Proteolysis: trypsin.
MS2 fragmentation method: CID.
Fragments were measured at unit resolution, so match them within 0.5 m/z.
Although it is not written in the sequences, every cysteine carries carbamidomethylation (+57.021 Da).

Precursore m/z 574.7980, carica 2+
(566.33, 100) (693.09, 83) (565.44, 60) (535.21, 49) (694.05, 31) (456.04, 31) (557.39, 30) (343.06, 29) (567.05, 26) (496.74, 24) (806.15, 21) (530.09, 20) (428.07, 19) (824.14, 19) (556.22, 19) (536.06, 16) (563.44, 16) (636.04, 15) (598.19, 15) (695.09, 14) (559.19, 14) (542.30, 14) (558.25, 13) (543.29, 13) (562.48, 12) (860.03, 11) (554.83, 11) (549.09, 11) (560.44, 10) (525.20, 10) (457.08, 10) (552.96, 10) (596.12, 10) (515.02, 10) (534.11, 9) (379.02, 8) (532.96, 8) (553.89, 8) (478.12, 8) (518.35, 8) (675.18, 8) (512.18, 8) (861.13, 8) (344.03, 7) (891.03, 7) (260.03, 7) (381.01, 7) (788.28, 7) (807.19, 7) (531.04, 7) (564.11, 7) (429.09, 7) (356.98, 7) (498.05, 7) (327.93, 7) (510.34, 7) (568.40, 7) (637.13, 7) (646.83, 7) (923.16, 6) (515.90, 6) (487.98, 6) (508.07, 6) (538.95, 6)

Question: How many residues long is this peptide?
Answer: Number of residues: 11.

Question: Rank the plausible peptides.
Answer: VGWIGTGVM(ox)GR
Posterior probability: 99%

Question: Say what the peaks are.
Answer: 693.09 is y7 | 565.44 is precursor-H2O++ | 535.21 is y5 | 694.05 is y7 iso1 | 456.04 is b4 | 343.06 is b3 | 496.74 is y9++ | 806.15 is y8 | 428.07 is a4 | 536.06 is y5 iso1 | 636.04 is y6 | 525.20 is y10++ | 457.08 is b4 iso1 | 596.12 is b6-H2O | 379.02 is y3 | 478.12 is y4 | 675.18 is y7-H2O | 788.28 is y8-H2O | 807.19 is y8 iso1 | 637.13 is y6 iso1

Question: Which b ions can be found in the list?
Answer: b3 and b4.

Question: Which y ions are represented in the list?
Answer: y3, y4, y5, y6, y7, y8, y9 and y10.

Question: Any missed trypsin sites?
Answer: There are none.

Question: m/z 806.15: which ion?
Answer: At m/z 806.15 the ion is y8, which denotes the last 8 residues (IGTGVMGR), charge 1+.